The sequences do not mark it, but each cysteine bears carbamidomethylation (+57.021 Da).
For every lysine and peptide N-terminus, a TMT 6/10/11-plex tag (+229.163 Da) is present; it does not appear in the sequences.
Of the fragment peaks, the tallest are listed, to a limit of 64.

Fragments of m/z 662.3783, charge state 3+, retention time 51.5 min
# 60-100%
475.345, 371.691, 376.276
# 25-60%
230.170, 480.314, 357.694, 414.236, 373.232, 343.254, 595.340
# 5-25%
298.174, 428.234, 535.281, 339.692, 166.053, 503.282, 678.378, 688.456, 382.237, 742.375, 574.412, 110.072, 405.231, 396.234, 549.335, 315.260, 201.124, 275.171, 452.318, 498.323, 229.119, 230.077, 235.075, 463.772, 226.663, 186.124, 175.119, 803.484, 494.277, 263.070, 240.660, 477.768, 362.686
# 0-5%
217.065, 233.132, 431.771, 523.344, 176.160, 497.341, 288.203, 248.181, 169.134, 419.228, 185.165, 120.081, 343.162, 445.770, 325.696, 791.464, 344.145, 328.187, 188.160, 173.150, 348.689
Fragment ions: 475.345 y2+ | 371.691 b4++ | 376.276 y1+ | 230.170 tag ion | 480.314 b2+ | 343.254 b1+ | 595.340 b3+ | 298.174 b3++ | 428.234 b5++ | 535.281 b7++ | 678.378 b4-CH4SO+ | 688.456 y4+ | 742.375 b4+ | 574.412 y3+ | 110.072 H immonium | 315.260 a1+ | 201.124 internal DL-CO | 452.318 a2+ | 229.119 internal DL | 230.077 internal DN | 235.075 internal N(+0.98)M(+15.99)-CO | 803.484 y5+ | 263.070 internal N(+0.98)M(+15.99) | 240.660 b2++ | 477.768 b6++ | 362.686 b4-H2O++ | 419.228 b5-H2O++ | 343.162 internal LDN | 791.464 b5-CH4SO+ | 344.145 internal DLD | 328.187 internal IVD
Putative peptide: LHN(+0.98)M(+15.99)IVDLDNVVK - 99%
Formula: C82[13C]8H151N19[15N]2O26S | Calculated mass: 1984.1069 Da | Share of listed intensity explained: 68% | Backbone bonds with an ion: 12 of 12 | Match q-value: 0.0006 | Species: Mus musculus | Measured neutral mass: 1984.113 Da

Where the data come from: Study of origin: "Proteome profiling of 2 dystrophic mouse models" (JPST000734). Species of origin: Mus musculus. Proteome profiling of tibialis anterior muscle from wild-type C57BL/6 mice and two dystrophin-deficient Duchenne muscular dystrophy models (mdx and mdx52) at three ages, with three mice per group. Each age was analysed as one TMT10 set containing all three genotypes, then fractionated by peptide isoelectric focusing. Sample details: strain: C57BL/6 background; material: tibialis anterior muscle; health: mixed: healthy and Duchenne muscular dystrophy models; time: 16 weeks of age; multiplexed genotypes: wild type, mdx, mdx52 (3 mice each); fraction: IEF fraction 36. The digestion used trypsin. Acquisition: HCD on Q Exactive.